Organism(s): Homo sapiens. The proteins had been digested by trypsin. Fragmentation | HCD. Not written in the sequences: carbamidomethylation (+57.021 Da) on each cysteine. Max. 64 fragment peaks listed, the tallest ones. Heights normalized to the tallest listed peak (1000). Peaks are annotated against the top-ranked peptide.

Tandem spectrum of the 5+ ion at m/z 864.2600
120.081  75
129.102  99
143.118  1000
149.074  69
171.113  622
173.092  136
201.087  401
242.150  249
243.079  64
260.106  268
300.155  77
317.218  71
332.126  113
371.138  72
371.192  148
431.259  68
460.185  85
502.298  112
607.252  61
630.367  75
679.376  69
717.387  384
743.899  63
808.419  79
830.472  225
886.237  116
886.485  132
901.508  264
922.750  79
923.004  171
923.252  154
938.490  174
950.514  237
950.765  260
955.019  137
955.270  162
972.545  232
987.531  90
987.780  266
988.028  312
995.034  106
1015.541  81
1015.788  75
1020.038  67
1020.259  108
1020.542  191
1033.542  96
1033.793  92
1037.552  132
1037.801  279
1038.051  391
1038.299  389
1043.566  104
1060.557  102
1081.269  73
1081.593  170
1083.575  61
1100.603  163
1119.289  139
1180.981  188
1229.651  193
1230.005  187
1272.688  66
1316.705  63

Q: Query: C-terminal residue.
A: Lysine (K).

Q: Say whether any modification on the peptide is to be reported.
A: No, nothing to report.

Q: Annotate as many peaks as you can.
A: 120.081 = immonium F, 129.102 = y1-H2O, 143.118 = a2, 171.113 = b2, 173.092 = internal-AE-CO, 201.087 = internal-AE, 242.150 = b3, 260.106 = internal-MQ, 300.155 = internal-VAE, 317.218 = y3, 332.126 = internal-AEM, 371.192 = b4, 431.259 = y4, 460.185 = internal-AEMQ, 502.298 = y5, 679.376 = y13++, 717.387 = y7, 743.899 = y14++, 808.419 = y15++, 830.472 = y8, 901.508 = y9, 938.490 = y17++, 972.545 = y10, 987.531 = b27+++, 995.034 = y18++, 1043.566 = y29+++, 1060.557 = y19++, 1081.269 = y30+++, 1083.575 = y11-NH3, 1100.603 = y11, 1180.981 = y33+++, 1229.651 = y12, 1230.005 = y34+++

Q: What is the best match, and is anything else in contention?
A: AVAEMQFGELLAAVRKAQANVMLFLEEKEQAALSQANGIK, 99%

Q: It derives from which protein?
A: Tripartite motif-containing protein 16 (TRIM16, O95361), residues 213 to 252.

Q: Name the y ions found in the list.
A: y3, y4, y5, y7, y8, y9, y10, y11, y12, y13, y14, y15, y17, y18, y19, y29, y30, y33 and y34.

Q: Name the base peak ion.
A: m/z 143.118 = a2; the first 2 residues (AV), charge 1+, minus CO.

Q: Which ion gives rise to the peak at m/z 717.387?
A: At m/z 717.387: y7, corresponding to the last 7 residues (SQANGIK), charge 1+.